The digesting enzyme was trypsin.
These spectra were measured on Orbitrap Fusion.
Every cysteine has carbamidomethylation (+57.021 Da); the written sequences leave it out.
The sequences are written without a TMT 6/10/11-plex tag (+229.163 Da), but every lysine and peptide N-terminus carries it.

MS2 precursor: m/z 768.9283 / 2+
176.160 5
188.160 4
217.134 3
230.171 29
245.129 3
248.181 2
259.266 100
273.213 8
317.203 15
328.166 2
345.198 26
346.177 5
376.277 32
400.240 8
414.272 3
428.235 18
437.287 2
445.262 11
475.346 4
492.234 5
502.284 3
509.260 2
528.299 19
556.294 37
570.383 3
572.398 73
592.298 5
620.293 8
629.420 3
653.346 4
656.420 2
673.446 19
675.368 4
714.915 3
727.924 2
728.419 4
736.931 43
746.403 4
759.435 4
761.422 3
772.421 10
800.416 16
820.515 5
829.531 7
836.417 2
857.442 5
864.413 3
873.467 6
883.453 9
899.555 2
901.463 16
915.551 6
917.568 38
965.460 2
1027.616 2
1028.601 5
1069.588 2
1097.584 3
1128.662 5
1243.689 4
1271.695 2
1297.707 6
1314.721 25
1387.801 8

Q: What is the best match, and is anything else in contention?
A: DM[+15.9949]QPFTPVK
Conf.: 0.99
Lower-ranked matches: none

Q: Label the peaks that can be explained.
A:
- 230.171: intact tag
- 317.203: a1
- 328.166: int(PFT-H2O)
- 345.198: b1
- 346.177: int(PFT)
- 376.277: y1
- 428.235: b2-CH4SO
- 475.346: y2
- 492.234: b2
- 556.294: b3-CH4SO
- 572.398: y3
- 592.298: a3
- 620.293: b3
- 653.346: b4-CH4SO
- 656.420: y4-NH3
- 673.446: y4
- 736.931: parent-CH4SO^2
- 800.416: b5-CH4SO
- 820.515: y5
- 836.417: a5
- 864.413: b5
- 899.555: y6-H2O
- 901.463: b6-CH4SO
- 917.568: y6
- 965.460: b6
- 1027.616: y7-H2O
- 1028.601: y7-NH3
- 1097.584: b8-CH4SO
- 1128.662: y8-CH4SO

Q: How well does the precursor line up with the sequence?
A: Compared with the calculated m/z (768.9284), the error amounts to -0.2 ppm.

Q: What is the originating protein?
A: Protein CotJA (cotJA, Q45536), residues 3 to 11.